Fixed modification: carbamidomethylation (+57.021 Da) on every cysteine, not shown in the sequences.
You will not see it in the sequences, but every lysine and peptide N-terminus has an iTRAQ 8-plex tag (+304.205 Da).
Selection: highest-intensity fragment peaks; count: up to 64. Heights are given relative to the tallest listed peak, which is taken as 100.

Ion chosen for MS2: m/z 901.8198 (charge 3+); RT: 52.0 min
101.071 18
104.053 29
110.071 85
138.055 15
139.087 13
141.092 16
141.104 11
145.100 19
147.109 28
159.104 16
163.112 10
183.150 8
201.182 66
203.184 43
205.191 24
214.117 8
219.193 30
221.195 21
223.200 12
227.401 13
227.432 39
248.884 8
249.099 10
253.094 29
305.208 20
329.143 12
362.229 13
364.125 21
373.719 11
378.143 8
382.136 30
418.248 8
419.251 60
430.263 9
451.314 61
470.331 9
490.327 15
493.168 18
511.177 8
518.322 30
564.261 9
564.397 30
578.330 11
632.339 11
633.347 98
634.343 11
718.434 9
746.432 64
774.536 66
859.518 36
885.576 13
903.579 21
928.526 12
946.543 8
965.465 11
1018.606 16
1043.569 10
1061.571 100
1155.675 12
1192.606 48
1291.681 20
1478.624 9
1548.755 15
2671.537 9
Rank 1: NVDLLSDMVQEHDEPILK - 0.99
Mods: only the fixed ones
Chemical formula: C104[13C]14H195N29[15N]2O38S
Error: -1.3 ppm
Observed mass: 2702.438 Da
Order taken from the database: Q10-E11, P15-I16
Annotation:
| m/z | ion |
|---|---|
| 101.071 | imm Q |
| 104.053 | imm M |
| 110.071 | imm H |
| 253.094 | int(HD) |
| 364.125 | int(EHD-H2O) |
| 382.136 | int(EHD) |
| 419.251 | b1 |
| 451.314 | y1 |
| 490.327 | a2 |
| 511.177 | int(EHDE) |
| 518.322 | b2 |
| 564.397 | y2 |
| 578.330 | y7 2+ |
| 633.347 | b3 |
| 634.343 | y8-NH3 2+ |
| 718.434 | a4 |
| 746.432 | b4 |
| 774.536 | y4 |
| 859.518 | b5 |
| 885.576 | y5-H2O |
| 903.579 | y5 |
| 928.526 | b6-H2O |
| 946.543 | b6 |
| 965.465 | b14 2+ |
| 1018.606 | y6 |
| 1043.569 | b7-H2O |
| 1061.571 | b7 |
| 1155.675 | y7 |
| 1192.606 | b8 |
| 1291.681 | b9 |

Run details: Species: Capra hircus. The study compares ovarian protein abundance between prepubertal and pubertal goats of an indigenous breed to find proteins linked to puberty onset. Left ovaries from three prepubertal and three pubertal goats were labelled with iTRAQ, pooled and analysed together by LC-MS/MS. Cleavage enzyme: trypsin. Run on Q Exactive HF.